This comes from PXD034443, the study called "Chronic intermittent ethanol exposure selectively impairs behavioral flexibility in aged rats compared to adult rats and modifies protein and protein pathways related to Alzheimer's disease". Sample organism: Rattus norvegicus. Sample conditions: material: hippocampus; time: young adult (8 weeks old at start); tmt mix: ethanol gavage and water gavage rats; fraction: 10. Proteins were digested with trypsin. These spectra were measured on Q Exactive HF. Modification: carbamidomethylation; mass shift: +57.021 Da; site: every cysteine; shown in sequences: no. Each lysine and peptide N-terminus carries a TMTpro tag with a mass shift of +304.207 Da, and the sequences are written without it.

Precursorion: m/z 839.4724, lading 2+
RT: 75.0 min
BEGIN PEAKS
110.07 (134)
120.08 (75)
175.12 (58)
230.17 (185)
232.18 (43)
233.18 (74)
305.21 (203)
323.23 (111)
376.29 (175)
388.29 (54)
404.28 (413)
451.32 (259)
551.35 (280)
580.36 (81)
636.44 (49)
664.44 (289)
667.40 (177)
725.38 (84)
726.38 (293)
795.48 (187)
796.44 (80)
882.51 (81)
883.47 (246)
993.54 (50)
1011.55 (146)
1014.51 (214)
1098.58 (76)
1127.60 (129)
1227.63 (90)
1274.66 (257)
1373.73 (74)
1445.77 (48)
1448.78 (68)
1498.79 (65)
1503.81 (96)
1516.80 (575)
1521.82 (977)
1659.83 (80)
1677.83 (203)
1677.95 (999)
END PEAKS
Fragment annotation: y1+ +K = 451.32, y2+ +E = 580.36, y3+ +S = 667.40, y4+ +E = 796.44, y5+ +S = 883.47, y6+ +M = 1014.51, y7+ +L = 1127.60, y8+ +F = 1274.66, b1+ +V = 404.28, b2+ +F = 551.35, b3+ +L = 664.44, b4+ +M = 795.48, b5+ +S = 882.51, b6+ +E = 1011.55, b7+ +S = 1098.58, b8+ +E = 1227.63, b6-H2O+ = 993.54, a1+ = 376.29, a3+ = 636.44, imm(F) = 120.08, cleaved tag = 305.21
First choice: VFLMSESEK
Match probability: 0.99
Mass error: -0.1 ppm
Bonds covered: 8 of 8
Source protein: Probable ATP-dependent RNA helicase DDX23 (Ddx23, A6KC96)
Position in protein: 642-650
Species: Rattus norvegicus
Residues the ladder does not order: none